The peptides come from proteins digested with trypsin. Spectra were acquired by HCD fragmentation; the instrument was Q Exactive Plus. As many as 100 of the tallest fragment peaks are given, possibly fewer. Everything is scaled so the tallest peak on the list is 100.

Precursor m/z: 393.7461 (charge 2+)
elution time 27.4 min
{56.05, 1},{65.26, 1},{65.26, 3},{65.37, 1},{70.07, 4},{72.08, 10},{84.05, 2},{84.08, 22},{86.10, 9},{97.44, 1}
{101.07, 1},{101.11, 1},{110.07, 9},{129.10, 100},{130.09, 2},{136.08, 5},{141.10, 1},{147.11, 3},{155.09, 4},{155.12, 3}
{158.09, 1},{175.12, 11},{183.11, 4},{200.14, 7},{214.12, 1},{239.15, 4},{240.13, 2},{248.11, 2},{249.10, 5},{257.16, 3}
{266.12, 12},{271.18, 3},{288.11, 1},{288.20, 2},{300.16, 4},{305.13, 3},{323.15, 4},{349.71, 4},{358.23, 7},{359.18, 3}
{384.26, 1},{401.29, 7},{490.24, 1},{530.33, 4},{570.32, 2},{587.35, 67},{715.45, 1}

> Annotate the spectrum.
* 175.12 = y(1)+
* 288.20 = y(2)+
* 401.29 = y(3)+
* 530.33 = y(4)+
* 587.35 = y(5)+
* 715.45 = y(6)+
* 358.23 = y(6)++
* 200.14 = b(2)+
* 257.16 = b(3)+
* 158.09 = y(1)-NH3+
* 271.18 = y(2)-NH3+
* 384.26 = y(3)-NH3+
* 570.32 = y(5)-NH3+
* 349.71 = y(6)-NH3++
* 183.11 = b(2)-NH3+
* 239.15 = b(3)-H2O+
* 240.13 = b(3)-NH3+
* 300.16 = int(GEI)
* 84.05 = immonium E-H2O
* 84.08 = immonium K-NH3
* 86.10 = immonium L/I
* 101.11 = immonium K

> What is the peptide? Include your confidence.
AKGEILR
Conf.: very strong